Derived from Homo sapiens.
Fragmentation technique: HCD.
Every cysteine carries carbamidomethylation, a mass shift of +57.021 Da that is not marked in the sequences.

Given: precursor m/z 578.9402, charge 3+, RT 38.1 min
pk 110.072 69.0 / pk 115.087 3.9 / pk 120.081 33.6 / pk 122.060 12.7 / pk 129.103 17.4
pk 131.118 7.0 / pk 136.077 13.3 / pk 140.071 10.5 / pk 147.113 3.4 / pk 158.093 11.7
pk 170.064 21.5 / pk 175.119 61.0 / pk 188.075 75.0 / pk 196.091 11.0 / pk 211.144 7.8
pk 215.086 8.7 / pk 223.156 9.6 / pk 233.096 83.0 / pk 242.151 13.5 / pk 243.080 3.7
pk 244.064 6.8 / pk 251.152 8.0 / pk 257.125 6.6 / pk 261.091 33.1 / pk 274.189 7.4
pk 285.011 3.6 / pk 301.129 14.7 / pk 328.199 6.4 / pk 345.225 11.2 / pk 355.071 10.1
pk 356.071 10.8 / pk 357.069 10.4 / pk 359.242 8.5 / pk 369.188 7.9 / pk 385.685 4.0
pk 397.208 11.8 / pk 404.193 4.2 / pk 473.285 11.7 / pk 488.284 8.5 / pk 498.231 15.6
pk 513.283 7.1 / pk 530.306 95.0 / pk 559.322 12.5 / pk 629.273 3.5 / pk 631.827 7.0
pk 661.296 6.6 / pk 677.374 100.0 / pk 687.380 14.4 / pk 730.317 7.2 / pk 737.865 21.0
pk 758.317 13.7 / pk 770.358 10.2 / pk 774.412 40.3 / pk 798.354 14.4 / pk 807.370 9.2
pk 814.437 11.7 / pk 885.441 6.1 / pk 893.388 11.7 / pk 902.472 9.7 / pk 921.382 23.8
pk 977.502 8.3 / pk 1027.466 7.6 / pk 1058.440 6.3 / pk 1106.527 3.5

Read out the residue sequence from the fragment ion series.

The neutral mass is 1733.799 Da for the 3+ precursor at m/z 578.9402.

y ions: C-terminus first, starting mass water plus a proton (19.018):
y1 175.119: +156.101 = R
y2 274.189: +99.070 = V
y3 345.225: +71.036 = A
y4 473.285: +128.060 = Q
y5 530.306: +57.021 = G
y6 677.374: +147.068 = F
y7 814.437: +137.063 = H
y8 977.502: +163.065 = Y
Delta mass, final y ion to intact peptide (MH+): 757.30 = residues left unassigned

In the b series, reading runs from the N-terminus and begins at a proton (1.007):
b2 261.091: +260.084 = tentatively E + M, order unknown
b? 629.273: +368.182 = residues left unassigned
b? 758.317: +129.044 = E
b? 921.382: +163.065 = Y
b? 1058.440: +137.058 = H

So far the sequence reads <260.084><368.182>EYHFGQAVR, with masses in place of the unread parts.

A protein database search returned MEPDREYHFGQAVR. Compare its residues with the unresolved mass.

ME weighs 260.083, for the gap of 260.084.
PDR weighs 368.181, for the gap of 368.182.
Calculated mass 1733.794 Da; observed 1733.799 Da.

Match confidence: very high
Labelled peaks: y1 = 175.119, y2 = 274.189, y3 = 345.225, y4 = 473.285, y5 = 530.306, y6 = 677.374, y7 = 814.437, y8 = 977.502, y10++ = 631.827, y12++ = 737.865, b2 = 261.091, b5 = 629.273, b6 = 758.317, b7 = 921.382, b8 = 1058.440, y1-NH3 = 158.093, y3-NH3 = 328.199, y5-NH3 = 513.283, b2-H2O = 243.080, a2 = 233.096, a6 = 730.317, a7 = 893.388, int. GQA = 257.125, int. YH = 301.129, int. PDR = 369.188, int. FGQA = 404.193, int. EPDR = 498.231, int. PDREY = 661.296, int. PDREYH = 798.354, imm(H) = 110.072, imm(F) = 120.081, imm(Y) = 136.077